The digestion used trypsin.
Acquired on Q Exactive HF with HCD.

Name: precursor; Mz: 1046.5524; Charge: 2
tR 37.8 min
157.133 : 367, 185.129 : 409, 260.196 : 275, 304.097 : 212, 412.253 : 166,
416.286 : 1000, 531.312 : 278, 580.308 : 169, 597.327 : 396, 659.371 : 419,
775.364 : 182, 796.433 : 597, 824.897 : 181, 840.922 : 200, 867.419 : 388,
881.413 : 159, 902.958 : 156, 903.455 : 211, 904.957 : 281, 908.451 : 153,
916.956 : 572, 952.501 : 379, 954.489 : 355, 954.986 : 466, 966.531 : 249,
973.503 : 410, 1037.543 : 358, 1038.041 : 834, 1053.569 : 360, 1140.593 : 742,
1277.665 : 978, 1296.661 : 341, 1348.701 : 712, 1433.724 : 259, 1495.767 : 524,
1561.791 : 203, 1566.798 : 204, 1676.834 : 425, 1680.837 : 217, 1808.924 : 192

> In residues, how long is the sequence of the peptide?
The peptide has 21 residues.

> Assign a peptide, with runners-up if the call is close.
AIVGANAFAHSSGIHQDGVIK
Posterior probability: 0.99

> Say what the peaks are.
416.286 (y4), 1277.665 (y12), 1038.041 (precursor-NH3^2+), 1140.593 (y11), 1348.701 (y13), 796.433 (y7), 916.956 (b19^2+), 1495.767 (y14), 954.986 (y19^2+ isotope), 1676.834 (b17), 659.371 (y6), 973.503 (b20^2+), 185.129 (b2), 597.327 (b7), 867.419 (b18^2+), 952.501 (b10), 157.133 (a2), 1053.569 (y10), 1037.543 (precursor-H2O^2+), 954.489 (y19^2+), 1296.661 (b14), 904.957 (y18^2+), 531.312 (y5), 260.196 (y2), 1433.724 (b15), 966.531 (y9), 1680.837 (y16), 1566.798 (y15), 1561.791 (b16), 840.922 (y16^2+), 1808.924 (y18), 580.308 (b7-NH3), 412.253 (b5), 908.451 (b19-NH3^2+)

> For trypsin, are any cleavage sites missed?
It has none.

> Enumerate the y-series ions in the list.
y2, y4, y5, y6, y7, y9, y10, y11, y12, y13, y14, y15, y16, y18 and y19.

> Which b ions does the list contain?
b2, b5, b7, b10, b14, b15, b16, b17, b18, b19 and b20.